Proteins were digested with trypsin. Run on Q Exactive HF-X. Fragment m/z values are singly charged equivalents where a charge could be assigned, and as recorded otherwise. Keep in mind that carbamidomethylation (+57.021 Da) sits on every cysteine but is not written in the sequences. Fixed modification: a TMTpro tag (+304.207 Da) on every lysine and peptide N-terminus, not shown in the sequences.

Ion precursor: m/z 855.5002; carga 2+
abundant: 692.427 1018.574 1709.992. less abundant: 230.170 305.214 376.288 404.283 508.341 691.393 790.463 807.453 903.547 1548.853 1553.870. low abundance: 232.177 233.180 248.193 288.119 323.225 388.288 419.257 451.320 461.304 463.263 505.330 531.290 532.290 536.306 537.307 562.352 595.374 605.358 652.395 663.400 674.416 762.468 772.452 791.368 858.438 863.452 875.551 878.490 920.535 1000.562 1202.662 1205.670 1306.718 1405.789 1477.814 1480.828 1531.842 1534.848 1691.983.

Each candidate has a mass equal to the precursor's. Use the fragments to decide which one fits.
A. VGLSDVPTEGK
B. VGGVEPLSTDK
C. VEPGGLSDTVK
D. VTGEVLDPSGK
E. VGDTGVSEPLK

Option D: VTGEVLDPSGK.

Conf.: 99%
Fragment ions:
288.12,internal-TGE
305.21,whole tag
376.29,a1+
404.28,b1+
451.32,y1+
505.33,b2+
508.34,y2+
562.35,b3+
595.37,y3+
663.40,a4+
674.42,y4-H2O+
691.39,b4+
692.43,y4+
762.47,a5+
772.45,b5-H2O+
790.46,b5+
807.45,y5+
875.55,a6+
903.55,b6+
920.54,y6+
1000.56,b7-H2O+
1018.57,b7+
1202.66,b9+
1205.67,y9+
1306.72,y10+
1709.99,parent+